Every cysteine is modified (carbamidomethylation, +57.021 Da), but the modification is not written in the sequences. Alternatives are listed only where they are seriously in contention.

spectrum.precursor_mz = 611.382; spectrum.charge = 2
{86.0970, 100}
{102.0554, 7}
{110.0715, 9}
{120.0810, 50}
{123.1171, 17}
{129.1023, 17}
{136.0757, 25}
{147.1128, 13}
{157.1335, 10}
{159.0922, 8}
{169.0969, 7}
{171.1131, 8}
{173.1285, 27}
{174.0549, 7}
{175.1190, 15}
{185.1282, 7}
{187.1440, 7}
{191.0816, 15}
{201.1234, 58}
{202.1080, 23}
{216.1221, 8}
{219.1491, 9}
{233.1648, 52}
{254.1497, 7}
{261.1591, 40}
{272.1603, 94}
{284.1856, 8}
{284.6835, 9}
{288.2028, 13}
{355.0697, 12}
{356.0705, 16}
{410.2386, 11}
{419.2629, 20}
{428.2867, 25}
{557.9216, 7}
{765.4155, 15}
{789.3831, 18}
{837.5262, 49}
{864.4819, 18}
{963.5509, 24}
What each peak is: 147.1128: y1, 428.2867: y4, 837.5262: y8, 419.2629: y8^2, 201.1234: b2, 272.1603: b3, 129.1023: y1-H2O, 254.1497: b3-H2O, 173.1285: a2, 157.1335: internal LA-CO, 169.0969: internal PA, 185.1282: internal LA, 410.2386: internal PALQ, 86.0970: immonium L/I
Proposed peptide: SLALPALQPLAK, 0.90
Formula: C57H100N14O15
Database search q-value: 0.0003
Taxon: Ectocarpus siliculosus
Neutral mass: 1220.749 Da
Residues whose order the peaks leave open: S1-L2, P5-Q8, P9-A11

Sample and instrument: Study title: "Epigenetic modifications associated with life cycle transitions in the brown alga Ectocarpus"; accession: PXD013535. The sample is from Ectocarpus siliculosus. Recorded for this sample: strain: Ec32; material: histones from isolated nuclei; extract: acid-extracted histones, SDS-PAGE gel band, protease digest. Digestion was done with trypsin. Setup: Q Exactive HF-X, HCD.